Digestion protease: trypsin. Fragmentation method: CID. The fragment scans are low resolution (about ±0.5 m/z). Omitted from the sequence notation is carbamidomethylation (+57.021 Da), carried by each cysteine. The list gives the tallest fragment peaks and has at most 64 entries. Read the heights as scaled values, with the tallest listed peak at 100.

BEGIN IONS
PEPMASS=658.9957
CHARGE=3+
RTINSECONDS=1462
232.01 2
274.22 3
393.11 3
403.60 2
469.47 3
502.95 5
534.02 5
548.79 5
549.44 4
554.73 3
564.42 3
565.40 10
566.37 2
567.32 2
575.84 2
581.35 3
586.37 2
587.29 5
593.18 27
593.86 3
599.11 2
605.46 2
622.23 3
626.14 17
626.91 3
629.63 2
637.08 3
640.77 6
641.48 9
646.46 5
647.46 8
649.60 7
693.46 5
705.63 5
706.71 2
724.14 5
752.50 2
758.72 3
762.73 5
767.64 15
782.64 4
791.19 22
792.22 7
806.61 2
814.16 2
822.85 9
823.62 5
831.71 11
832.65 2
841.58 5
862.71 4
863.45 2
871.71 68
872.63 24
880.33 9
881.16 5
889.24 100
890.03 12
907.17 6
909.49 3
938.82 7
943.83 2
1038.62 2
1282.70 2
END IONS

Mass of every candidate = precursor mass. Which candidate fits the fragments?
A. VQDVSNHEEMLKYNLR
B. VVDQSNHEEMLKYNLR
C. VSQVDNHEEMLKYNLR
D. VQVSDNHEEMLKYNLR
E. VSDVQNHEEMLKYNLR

B. How many b and y ions match? 14 for A, 16 for B, 13 for C, 13 for D and 13 for E.

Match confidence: 0.99
Peak labels: 469.47 y7(2+), 534.02 y8(2+), 565.40 y4, 566.37 y4 iso1, 593.18 y14(3+), 626.14 y15(3+) or b6-NH3, 693.46 y5, 724.14 y11(2+), 767.64 y12(2+), 822.85 y13-NH3(2+) or y13-H2O(2+), 831.71 y13(2+), 880.33 y14-H2O(2+) or y14-NH3(2+), 889.24 y14(2+), 909.49 b8